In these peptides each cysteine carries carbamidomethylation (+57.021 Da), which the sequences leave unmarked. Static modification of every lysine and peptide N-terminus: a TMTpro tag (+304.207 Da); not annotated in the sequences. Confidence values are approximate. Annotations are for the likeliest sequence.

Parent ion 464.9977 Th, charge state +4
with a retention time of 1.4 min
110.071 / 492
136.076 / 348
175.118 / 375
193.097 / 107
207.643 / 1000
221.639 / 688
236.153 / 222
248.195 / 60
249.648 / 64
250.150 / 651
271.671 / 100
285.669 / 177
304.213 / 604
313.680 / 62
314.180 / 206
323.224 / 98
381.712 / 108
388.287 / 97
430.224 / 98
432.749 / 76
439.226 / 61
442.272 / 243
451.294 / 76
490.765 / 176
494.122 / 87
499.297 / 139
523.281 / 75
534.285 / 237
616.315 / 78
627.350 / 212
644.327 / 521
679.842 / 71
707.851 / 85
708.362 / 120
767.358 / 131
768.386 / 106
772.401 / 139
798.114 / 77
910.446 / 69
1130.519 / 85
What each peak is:
175.118,y1
304.213,y2^2
490.765,y5^2
534.285,y6^2
644.327,y8^2
679.842,y9^2
708.362,y10^2
442.272,b1
221.639,b1^2
499.297,b2
250.150,b2^2
285.669,b3^2
627.350,b4
314.180,b4^2
439.226,b6^2
772.401,b5-H2O
430.224,b6-H2O^2
110.071,imm(H)
136.076,imm(Y)
Best hit: HGAGYSEEDKR
Chance of being right: 99%
Mods: only the fixed ones
Chemical formula: C67[13C]14H127N19[15N]4O26
Precursor mass error: -3.1 ppm
Backbone bonds with an ion: 8 of 10
Source protein: Guanine nucleotide-binding protein subunit alpha-11 (GNA11, P29992)
Residues: 63-73
Taxon: Homo sapiens
Termini: one end was not made by the enzyme
Stretches of unproven order: E7-D9

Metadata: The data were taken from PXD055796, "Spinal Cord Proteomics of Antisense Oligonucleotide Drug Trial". The material is from Homo sapiens. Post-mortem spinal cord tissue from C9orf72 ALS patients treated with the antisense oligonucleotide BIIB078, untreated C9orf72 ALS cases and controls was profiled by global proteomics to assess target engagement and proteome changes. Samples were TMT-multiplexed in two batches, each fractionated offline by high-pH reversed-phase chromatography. Protein digestion was performed with trypsin. The spectra come from Orbitrap Astral, and fragmentation was by HCD.